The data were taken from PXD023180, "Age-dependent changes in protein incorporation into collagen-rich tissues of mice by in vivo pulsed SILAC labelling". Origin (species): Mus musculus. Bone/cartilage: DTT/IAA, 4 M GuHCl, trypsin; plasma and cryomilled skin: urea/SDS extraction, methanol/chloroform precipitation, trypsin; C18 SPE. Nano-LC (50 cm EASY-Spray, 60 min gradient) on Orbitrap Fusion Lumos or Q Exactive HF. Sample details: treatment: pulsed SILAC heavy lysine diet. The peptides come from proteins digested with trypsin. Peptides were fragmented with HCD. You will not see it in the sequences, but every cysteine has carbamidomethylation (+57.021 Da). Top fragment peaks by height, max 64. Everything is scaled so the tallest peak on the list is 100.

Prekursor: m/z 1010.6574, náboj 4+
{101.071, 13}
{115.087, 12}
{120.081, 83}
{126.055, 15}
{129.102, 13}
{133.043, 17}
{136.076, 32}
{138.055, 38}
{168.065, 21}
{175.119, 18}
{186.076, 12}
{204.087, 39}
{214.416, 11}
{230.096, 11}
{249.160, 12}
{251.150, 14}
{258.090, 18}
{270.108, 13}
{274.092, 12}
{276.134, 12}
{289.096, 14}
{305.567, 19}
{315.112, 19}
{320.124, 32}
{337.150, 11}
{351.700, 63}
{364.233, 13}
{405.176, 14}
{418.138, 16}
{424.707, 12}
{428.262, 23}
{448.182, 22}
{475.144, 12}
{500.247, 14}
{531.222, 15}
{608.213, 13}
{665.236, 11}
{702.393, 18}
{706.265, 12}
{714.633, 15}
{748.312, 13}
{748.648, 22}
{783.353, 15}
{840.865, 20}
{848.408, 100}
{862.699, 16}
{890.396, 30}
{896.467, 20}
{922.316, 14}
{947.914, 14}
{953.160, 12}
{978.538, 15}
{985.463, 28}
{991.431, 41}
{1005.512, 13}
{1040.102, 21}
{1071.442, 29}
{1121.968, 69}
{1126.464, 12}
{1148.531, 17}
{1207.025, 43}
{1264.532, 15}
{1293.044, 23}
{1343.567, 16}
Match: DGFQCGPCPDGYTGN(deam)GITCSDVDECKYHPCYPGVR
Assignment confidence: 0.98
Next best: none close
Mods: deamidation on N15
Chemical formula: C168H243N47O60S5
Monoisotopic mass: 4038.6012 Da
Error: -0.2 ppm
Cleavages seen: 21 of 34
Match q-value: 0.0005
Source protein: Thrombospondin-4 (Thbs4, Q9Z1T2)
Location: 308-342
Protein's organism: Mus musculus
Fragment matches: 101.071 -> imm. Q, 120.081 -> imm. F, 133.043 -> imm. C(cam), 136.076 -> imm. Y, 175.119 -> y1, 230.096 -> int PC-28, 258.090 -> int PC, 270.108 -> int PDG, 276.134 -> int FQ, 289.096 -> int QC, 315.112 -> int CGP, 320.124 -> b3, 424.707 -> y7^2, 428.262 -> y4, 448.182 -> b4, 475.144 -> int CGPC, 608.213 -> b5, 665.236 -> b6, 714.633 -> y17^3, 748.312 -> y18^3, 748.648 -> y18^3+i, 783.353 -> y12^2, 840.865 -> y13^2, 848.408 -> y7, 890.396 -> y14^2, 922.316 -> b8, 947.914 -> y15^2, 985.463 -> y8, 991.431 -> y16^2, 1040.102 -> y27^3, 1071.442 -> y17^2, 1121.968 -> y18^2, 1148.531 -> y9, 1207.025 -> y20^2, 1264.532 -> y21^2, 1293.044 -> y22^2, 1343.567 -> y23^2